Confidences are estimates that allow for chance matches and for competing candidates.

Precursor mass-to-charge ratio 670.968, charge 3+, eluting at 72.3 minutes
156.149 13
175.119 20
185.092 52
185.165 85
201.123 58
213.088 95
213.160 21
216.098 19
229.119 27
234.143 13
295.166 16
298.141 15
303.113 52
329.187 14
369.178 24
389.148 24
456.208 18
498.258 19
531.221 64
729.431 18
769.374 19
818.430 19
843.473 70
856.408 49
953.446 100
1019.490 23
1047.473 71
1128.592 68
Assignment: DLC(+57.02)AAISDPDPSDGVYTSK
Chance of being right: 90%
Molecular formula: C84H131N21O34S
Explained intensity: 41%
Bond coverage: 8 of 18
Peak annotations:
201.123 → a2
229.119 → b2
234.143 → y2
303.113 → internal C(+57.02)AA
389.148 → b3
456.208 → internal PSDGV
498.258 → y4
531.221 → b5
769.374 → y7
856.408 → y8
953.446 → y9

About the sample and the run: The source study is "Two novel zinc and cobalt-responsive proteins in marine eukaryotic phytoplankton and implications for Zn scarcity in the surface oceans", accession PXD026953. The sample: organism: Thalassiosira pseudonana; strain: CCMP1335; material: whole cells; treatment: cobalt added (no zinc); time: log phase; medium: EDTA-buffered trace metal seawater medium. Digestion enzyme: trypsin. The spectra were recorded on Q Exactive.